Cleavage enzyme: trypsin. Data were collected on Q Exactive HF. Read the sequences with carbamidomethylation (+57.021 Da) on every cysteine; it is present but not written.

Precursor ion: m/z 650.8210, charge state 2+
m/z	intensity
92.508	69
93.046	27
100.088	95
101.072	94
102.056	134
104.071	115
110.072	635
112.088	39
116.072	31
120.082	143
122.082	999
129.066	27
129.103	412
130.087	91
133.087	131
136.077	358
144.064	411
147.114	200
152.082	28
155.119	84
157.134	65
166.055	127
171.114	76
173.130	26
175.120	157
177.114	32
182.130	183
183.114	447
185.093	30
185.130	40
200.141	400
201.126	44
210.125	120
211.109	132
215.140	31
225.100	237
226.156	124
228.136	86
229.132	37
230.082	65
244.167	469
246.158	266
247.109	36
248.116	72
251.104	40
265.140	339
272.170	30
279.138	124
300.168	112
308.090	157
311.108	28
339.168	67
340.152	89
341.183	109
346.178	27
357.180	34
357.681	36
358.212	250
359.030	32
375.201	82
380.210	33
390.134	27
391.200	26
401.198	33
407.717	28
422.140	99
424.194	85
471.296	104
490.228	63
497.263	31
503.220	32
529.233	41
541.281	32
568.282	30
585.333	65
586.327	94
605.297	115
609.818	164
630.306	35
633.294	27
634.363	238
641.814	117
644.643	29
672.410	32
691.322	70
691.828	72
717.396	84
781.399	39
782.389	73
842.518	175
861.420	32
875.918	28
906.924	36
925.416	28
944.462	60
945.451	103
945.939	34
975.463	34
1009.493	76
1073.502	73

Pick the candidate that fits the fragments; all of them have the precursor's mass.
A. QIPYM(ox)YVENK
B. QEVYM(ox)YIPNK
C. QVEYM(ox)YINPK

Answer C: QVEYM(ox)YINPK.

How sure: almost certain
Labelled peaks:
- 147.114: y1
- 244.167: y2
- 358.212: y3
- 471.296: y4
- 634.363: y5
- 781.399: y6
- 391.200: y6^2+
- 944.462: y7
- 1073.502: y8
- 228.136: b2
- 357.180: b3
- 129.103: y1-H2O
- 130.087: y1-NH3
- 226.156: y2-H2O
- 341.183: y3-NH3
- 717.396: y6-CH4SO
- 210.125: b2-H2O
- 211.109: b2-NH3
- 339.168: b3-H2O
- 340.152: b3-NH3
- 503.220: b4-NH3
- 925.416: b7-H2O
- 101.072: a1
- 200.141: a2
- 641.814: prec-H2O^2+
- 424.194: int M(ox)YI
- 102.056: Imm-E
- 136.077: Imm-Y